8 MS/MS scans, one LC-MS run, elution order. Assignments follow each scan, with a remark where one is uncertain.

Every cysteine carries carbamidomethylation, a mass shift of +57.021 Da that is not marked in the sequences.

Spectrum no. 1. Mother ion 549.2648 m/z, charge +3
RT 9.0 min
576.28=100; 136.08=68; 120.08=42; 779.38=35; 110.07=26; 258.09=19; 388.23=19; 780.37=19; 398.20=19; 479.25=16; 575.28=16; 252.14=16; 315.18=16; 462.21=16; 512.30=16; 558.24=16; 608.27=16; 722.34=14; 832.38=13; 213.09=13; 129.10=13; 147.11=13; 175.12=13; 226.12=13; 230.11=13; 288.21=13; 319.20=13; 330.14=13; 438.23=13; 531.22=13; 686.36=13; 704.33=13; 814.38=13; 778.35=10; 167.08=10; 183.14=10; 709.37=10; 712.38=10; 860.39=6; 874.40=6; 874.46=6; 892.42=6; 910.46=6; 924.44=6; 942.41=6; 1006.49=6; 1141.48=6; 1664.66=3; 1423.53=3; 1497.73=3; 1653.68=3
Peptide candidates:
  KGEM[Oxidation]LFGYQPCATK 90%
Chemical formula: C72H112N18O22S2 | Calculated monoisotopic mass: 1644.7640 Da | Error: +5.2 ppm | Backbone bonds with an ion: 8 of 13
Matched peaks:
- 120.08: imm F
- 136.08: imm Y
- 147.11: y1
- 226.12: int. QP
- 258.09: int. PC
- 319.20: y3
- 398.20: b4-64
- 462.21: b4
- 575.28: b5
- 576.28: y5
- 704.33: y6
- 722.34: b6
- 779.38: b7
- 924.44: y8
- 1006.49: b9-64

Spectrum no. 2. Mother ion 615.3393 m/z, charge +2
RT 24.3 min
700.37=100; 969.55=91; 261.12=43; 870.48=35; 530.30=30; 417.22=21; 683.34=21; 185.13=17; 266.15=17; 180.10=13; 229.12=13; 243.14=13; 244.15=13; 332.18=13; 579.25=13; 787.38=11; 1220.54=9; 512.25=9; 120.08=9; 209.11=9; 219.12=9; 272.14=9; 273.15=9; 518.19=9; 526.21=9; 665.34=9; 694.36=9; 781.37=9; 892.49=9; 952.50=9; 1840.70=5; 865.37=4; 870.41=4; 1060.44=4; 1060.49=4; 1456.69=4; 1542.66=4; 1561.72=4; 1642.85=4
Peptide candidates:
  IM[Oxidation]VGLPSVQNR 90%
Chemical formula: C52H92N16O16S | Calculated monoisotopic mass: 1228.6598 Da | Error: +3.5 ppm | Backbone bonds with an ion: 4 of 10
Matched peaks:
- 261.12: b2
- 417.22: b4
- 530.30: b5
- 683.34: y6-17
- 700.37: y6
- 870.48: y8
- 969.55: y9

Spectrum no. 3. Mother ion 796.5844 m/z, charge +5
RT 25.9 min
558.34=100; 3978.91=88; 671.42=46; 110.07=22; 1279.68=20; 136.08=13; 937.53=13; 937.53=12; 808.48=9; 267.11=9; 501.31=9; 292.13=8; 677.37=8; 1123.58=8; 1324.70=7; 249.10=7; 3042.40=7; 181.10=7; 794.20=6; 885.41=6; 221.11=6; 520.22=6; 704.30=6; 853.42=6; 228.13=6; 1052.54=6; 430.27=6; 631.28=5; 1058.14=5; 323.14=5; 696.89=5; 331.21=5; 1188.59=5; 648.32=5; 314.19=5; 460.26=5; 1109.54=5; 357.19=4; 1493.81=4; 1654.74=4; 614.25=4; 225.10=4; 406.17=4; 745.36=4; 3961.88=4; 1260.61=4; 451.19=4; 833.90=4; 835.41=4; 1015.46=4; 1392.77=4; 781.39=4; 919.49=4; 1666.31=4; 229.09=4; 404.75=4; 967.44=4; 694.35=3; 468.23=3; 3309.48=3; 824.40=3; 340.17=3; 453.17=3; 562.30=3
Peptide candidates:
  YQNNKPGT[Phospho]PVRSPANNDAQESHTIGVADEHIGAVVGR 50%
  YQNNKPGTPVRS[Phospho]PANNDAQESHTIGVADEHIGAVVGR 45%
Too few site-determining ions to place the modification firmly.
Matched peaks (best match):
- 110.07: imm H
- 136.08: imm Y
- 225.10: int. SH
- 228.13: int. GVA
- 267.11: int. EH
- 292.13: b2
- 314.19: y3-17
- 331.21: y3
- 404.75: y8^2
- 406.17: b3
- 430.27: y4
- 453.17: int. ADEH
- 460.26: y9-18^2
- 501.31: y5
- 520.22: b4
- 558.34: y6
- 562.30: y11^2
- 631.28: b5-17
- 648.32: b5
- 671.42: y7
- 696.89: y14^2
- 745.36: b6
- 808.48: y8
- 885.41: b8-98
- 937.53: y9
- 967.44: b17^2
- 1052.54: y10
- 1123.58: y11
- 1279.68: y13
- 1324.70: b12-98
- 1392.77: y14
- 1493.81: y15
- 1654.74: b30^2
- 1666.31: y32^2
- 3042.40: b28
- 3978.91: p

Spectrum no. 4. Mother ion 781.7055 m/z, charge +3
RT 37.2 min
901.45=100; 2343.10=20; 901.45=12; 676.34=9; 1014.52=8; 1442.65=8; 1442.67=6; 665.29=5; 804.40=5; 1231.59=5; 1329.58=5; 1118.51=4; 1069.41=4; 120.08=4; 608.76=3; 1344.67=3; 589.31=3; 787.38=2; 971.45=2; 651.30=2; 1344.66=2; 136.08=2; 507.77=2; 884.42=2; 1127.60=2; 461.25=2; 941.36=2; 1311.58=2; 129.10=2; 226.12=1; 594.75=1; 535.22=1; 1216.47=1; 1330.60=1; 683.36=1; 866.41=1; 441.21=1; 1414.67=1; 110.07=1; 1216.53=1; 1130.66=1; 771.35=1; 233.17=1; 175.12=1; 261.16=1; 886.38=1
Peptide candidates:
  LSKS[Phospho]DDSGAQFLIPQSQSGAAR 30%
  LSKSDDS[Phospho]GAQFLIPQSQSGAAR 30%
  LS[Phospho]KSDDSGAQFLIPQSQSGAAR 25%
Too few site-determining ions to place the modification firmly.
Matched peaks (best match):
- 120.08: imm F
- 175.12: y1
- 461.25: y5
- 507.77: y10^2
- 535.22: b10^2
- 589.31: y6
- 608.76: b11^2
- 665.29: b12^2
- 676.34: y7
- 787.38: y8-17
- 804.40: y8
- 884.42: y9-17
- 901.45: y9
- 941.36: b9
- 971.45: b10-98
- 1014.52: y10
- 1069.41: b10
- 1118.51: b11-98
- 1127.60: y11
- 1216.47: b11
- 1231.59: b12-98
- 1311.58: b12-18
- 1329.58: b12
- 1344.67: b13-98
- 1442.65: b13
- 2343.10: p

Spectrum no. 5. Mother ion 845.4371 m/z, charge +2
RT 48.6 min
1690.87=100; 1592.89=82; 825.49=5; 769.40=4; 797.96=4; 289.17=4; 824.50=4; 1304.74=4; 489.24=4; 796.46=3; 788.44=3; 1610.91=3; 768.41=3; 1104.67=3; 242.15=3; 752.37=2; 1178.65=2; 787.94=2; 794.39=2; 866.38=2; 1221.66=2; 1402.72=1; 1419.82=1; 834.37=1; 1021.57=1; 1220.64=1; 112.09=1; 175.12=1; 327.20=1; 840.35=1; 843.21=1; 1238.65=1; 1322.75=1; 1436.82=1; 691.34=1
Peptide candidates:
  AAVLAELRPLS[Phospho]AENR 90%
Chemical formula: C69H121N22O25P | Calculated monoisotopic mass: 1688.8611 Da | Error: -0.9 ppm | Backbone bonds with an ion: 5 of 14
Matched peaks:
- 112.09: imm R-17
- 175.12: y1
- 242.15: b3
- 289.17: y2
- 489.24: y4
- 768.41: y7-98
- 796.46: p-98^2
- 824.50: b8
- 866.38: y7

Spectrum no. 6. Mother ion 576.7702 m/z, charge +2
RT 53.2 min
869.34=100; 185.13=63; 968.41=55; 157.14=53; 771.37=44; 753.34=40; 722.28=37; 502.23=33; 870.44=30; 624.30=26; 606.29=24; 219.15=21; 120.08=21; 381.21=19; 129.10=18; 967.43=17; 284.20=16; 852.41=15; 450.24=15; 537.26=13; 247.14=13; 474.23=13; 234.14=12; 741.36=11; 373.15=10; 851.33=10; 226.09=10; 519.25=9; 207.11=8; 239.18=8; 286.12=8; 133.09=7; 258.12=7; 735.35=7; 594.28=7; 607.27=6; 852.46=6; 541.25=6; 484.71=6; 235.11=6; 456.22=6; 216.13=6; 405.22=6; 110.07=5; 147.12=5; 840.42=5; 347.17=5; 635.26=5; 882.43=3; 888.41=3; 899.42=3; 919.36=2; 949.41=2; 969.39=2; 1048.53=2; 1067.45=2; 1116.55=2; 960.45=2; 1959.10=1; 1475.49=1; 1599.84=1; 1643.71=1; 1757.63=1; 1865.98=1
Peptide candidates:
  ALVFSSS[Phospho]FSK 90%
  ALVFSS[Phospho]SFSK 10%
Too few site-determining ions to place the modification firmly.
Chemical formula: C50H78N11O18P | Calculated monoisotopic mass: 1151.5264 Da | Error: -0.5 ppm | Backbone bonds with an ion: 7 of 9
Matched peaks (best match):
- 120.08: imm F
- 129.10: y1-18
- 147.12: y1
- 157.14: a2
- 185.13: b2
- 207.11: int. FS-28
- 216.13: y2-18
- 219.15: int. VF-28
- 234.14: y2
- 235.11: int. FS
- 247.14: int. VF
- 284.20: b3
- 381.21: y3
- 450.24: y4-98
- 484.71: y8^2
- 537.26: y5-98
- 541.25: y9^2
- 624.30: y6-98
- 722.28: y6
- 771.37: y7-98
- 851.33: y7-18
- 869.34: y7
- 870.44: y8-98
- 968.41: y8

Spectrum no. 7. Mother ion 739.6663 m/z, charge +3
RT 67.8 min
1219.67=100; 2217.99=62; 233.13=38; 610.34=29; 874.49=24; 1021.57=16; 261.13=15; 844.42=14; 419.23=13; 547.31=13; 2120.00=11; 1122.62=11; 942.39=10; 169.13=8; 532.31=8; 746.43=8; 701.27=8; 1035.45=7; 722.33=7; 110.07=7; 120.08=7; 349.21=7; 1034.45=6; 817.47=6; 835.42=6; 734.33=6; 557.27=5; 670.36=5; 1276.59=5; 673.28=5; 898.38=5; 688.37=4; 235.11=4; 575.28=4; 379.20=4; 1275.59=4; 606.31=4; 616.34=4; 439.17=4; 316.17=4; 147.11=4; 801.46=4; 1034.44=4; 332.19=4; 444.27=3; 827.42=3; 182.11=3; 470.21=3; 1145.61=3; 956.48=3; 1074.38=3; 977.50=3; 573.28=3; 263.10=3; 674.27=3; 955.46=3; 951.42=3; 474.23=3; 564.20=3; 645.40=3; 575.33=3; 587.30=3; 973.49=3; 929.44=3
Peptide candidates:
  FDWDHPVHLQPMS[Phospho]PTTTK 99%
Chemical formula: C97H142N25O31PS | Calculated monoisotopic mass: 2215.9762 Da | Error: +0.4 ppm | Backbone bonds with an ion: 8 of 17
Matched peaks:
- 110.07: imm H
- 120.08: imm F
- 235.11: a2
- 263.10: b2
- 349.21: y3
- 547.31: y5
- 564.20: b4
- 616.34: y6-98
- 701.27: b5
- 844.42: y8-98
- 942.39: y8
- 1034.45: b8
- 1035.45: y17^2
- 1275.59: b10
- 1276.59: b10 isotope

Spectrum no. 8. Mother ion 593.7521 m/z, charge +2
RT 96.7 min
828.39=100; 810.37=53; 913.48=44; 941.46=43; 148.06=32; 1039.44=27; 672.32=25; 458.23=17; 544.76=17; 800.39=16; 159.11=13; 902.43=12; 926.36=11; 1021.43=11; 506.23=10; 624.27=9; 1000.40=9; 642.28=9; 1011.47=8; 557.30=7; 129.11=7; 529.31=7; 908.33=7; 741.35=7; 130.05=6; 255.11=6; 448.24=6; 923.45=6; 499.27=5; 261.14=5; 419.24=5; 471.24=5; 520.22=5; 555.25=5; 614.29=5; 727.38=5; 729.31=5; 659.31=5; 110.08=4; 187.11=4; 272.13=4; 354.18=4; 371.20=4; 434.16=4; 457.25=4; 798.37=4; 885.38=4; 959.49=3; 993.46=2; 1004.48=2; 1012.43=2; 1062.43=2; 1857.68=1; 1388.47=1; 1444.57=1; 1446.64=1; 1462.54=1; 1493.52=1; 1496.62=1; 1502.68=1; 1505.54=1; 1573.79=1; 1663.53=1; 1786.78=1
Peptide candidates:
  SVDRVDS[Phospho]SLE 80%
  SVDRVDSS[Phospho]LE 20%
Too few site-determining ions to place the modification firmly.
Matched peaks (best match):
- 130.05: y1-18
- 148.06: y1
- 159.11: a2
- 187.11: b2
- 261.14: y2
- 371.20: int. VDR
- 458.23: b4
- 471.24: b9-98^2
- 520.22: b9^2
- 529.31: a5
- 544.76: p-98^2
- 557.30: b5
- 672.32: b6
- 741.35: b7-98
- 828.39: b8-98
- 885.38: y7
- 902.43: y8-98
- 908.33: b8-18
- 926.36: b8
- 941.46: b9-98
- 1000.40: y8
- 1021.43: b9-18
- 1039.44: b9

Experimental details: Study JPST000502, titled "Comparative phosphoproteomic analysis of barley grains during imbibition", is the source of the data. The study asks how after-ripening, which reduces grain dormancy, changes phosphosignaling in barley embryos during water imbibition. Freshly harvested and after-ripened half-grains were imbibed for 0, 1, 3 and 10 h, and the phosphoproteomes of the dissected embryos were compared. Embryos from imbibed half-grains were extracted in 8 M urea, digested with Lys-C and trypsin, and SDB-XC desalted. Phosphopeptides were enriched by HAMMOC titania tips and analysed by LC-MS/MS on a TripleTOF 5600. Sample conditions: organism: Hordeum vulgare; strain: Golden Promise; material: embryo; extract: phosphopeptide enrichment (HAMMOC, titania). Enzyme: trypsin. The data come from TripleTOF 5600.